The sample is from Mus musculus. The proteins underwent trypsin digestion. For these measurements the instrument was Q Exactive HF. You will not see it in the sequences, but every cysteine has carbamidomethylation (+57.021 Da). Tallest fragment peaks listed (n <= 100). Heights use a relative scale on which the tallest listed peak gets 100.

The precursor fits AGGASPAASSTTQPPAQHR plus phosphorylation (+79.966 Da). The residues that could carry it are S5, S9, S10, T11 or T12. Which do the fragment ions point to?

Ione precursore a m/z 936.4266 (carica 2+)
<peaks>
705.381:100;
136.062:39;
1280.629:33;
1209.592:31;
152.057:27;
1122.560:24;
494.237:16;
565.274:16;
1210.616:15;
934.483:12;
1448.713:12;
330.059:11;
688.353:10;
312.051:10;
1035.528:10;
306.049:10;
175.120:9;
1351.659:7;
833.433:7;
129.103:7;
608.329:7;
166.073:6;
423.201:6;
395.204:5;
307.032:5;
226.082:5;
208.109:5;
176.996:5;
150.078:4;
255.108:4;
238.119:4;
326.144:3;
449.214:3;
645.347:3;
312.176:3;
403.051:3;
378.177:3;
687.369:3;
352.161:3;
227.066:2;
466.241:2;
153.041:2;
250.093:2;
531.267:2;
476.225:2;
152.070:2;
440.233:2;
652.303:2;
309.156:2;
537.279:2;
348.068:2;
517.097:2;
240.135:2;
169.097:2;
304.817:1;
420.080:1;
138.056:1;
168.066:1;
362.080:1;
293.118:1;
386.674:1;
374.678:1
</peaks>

The modification lies on S5, hence AGGAS[Phospho]PAASSTTQPPAQHR. Fits S5, not S9: y11 at 1209.592, y12 at 1280.629 and y14 at 1448.713. y10 at 1122.560, y11 at 1209.592 and y12 at 1280.629: consistent with S5, not with S10. Looking at y10 at 1122.560, y11 at 1209.592 and y12 at 1280.629, the match is with S5, not with T11.

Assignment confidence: near certain, 98%
Ion assignments: 705.381 y6, 1280.629 y12, 1209.592 y11, 1122.560 y10, 494.237 b7-H3PO4, 565.274 b8-H3PO4, 934.483 y8, 1448.713 y14, 688.353 y6-NH3, 1035.528 y9, 175.120 y1, 1351.659 y13, 833.433 y7, 608.329 y5, 423.201 b6-H3PO4, 326.144 b5-H3PO4, 312.176 y2, 531.267 internal-PPAQH, 440.233 y3, 652.303 b9-H3PO4, 240.135 internal-PAA, 169.097 internal-PA